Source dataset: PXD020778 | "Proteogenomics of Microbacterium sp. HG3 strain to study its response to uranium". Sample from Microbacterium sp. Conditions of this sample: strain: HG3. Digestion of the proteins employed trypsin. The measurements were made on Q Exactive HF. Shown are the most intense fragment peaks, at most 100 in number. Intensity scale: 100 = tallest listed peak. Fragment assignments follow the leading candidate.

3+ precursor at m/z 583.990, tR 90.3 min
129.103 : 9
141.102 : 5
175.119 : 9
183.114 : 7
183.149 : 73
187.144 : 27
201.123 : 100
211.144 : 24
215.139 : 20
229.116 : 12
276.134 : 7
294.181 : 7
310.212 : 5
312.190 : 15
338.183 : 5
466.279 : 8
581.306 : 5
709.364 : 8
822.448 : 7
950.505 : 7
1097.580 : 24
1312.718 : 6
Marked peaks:
175.12 → y1 +R
338.18 → y2 +Y
466.28 → y3 +K
581.31 → y4 +D
709.36 → y5 +Q
822.45 → y6 +I
950.51 → y7 +Q
1097.58 → y8 +F
229.12 → b2 +DL
201.12 → a2
183.15 → internal-LP-CO
187.14 → internal-LT-CO
211.14 → internal-LP
215.14 → internal-LT
276.13 → internal-FQ
294.18 → internal-PLT-H2O
312.19 → internal-PLT
Putative peptide: DLPLTIFQIQDKYR
Estimated probability: 0.99
Elemental formula: C81H128N20O23; Theoretical neutral mass: 1748.9461 Da; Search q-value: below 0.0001; Measured neutral mass: 1748.948 Da; Order not fixed by the main ion series: D1-L2, P3-I6